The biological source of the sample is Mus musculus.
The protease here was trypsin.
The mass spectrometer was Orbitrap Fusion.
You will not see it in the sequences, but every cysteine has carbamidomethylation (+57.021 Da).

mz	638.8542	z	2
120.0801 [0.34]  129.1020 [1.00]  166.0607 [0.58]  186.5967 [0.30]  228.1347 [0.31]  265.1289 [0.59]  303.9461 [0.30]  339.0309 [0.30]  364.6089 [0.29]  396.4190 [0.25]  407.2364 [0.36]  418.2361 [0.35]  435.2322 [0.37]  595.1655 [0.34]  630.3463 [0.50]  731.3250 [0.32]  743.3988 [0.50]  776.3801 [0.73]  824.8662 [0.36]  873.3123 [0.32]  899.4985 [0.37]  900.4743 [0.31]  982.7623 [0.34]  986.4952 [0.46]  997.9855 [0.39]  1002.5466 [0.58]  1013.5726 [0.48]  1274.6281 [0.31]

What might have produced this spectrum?
(+27.99)-HVLGVPLDDRK
Chance of being right: 0.90

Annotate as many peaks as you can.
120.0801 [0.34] [n/a]  129.1020 [1.00] [y1-H2O]  166.0607 [0.58] [b1]  186.5967 [0.30] [n/a]  228.1347 [0.31] [n/a]  265.1289 [0.59] [b2]  303.9461 [0.30] [n/a]  339.0309 [0.30] [n/a]  364.6089 [0.29] [n/a]  396.4190 [0.25] [n/a]  407.2364 [0.36] [a4]  418.2361 [0.35] [y3]  435.2322 [0.37] [b4]  595.1655 [0.34] [n/a]  630.3463 [0.50] [p-NH3++]  731.3250 [0.32] [n/a]  743.3988 [0.50] [y6]  776.3801 [0.73] [n/a]  824.8662 [0.36] [n/a]  873.3123 [0.32] [n/a]  899.4985 [0.37] [y8]  900.4743 [0.31] [n/a]  982.7623 [0.34] [n/a]  986.4952 [0.46] [n/a]  997.9855 [0.39] [n/a]  1002.5466 [0.58] [n/a]  1013.5726 [0.48] [n/a]  1274.6281 [0.31] [n/a]

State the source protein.
Solute carrier family 2, facilitated glucose transporter member 2 (Slc2a2, P14246), residues 44 to 54.

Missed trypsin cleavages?
1, located after R10.

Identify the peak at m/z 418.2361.
m/z 418.2361 is identified as y3, representing the last 3 residues (DRK), charge 1+.